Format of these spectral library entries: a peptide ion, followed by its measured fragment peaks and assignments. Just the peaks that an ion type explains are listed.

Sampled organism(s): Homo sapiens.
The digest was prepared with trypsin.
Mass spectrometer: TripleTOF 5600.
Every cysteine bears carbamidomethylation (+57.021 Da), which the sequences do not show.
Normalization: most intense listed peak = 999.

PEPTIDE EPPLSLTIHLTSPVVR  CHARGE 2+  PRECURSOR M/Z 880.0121
86.095	238	imm. L/I
175.115	238	y1
199.106	385	a2
227.100	163	b2
306.145	367	b3-H2O
419.227	217	b4-H2O
453.273	163	y4-NH3
470.305	311	y4
506.268	349	b5-H2O
557.349	275	y5
658.391	515	y6
766.967	199	y14++
771.465	493	y7
815.492	373	y15++
871.009	405	prec-H2O++
908.530	999	y8
970.541	163	b9-H2O
1021.606	329	y9
1122.642	519	y10
1184.663	159	b11-H2O
1235.729	383	y11
1322.801	735	y12
Assignment confidence: almost certain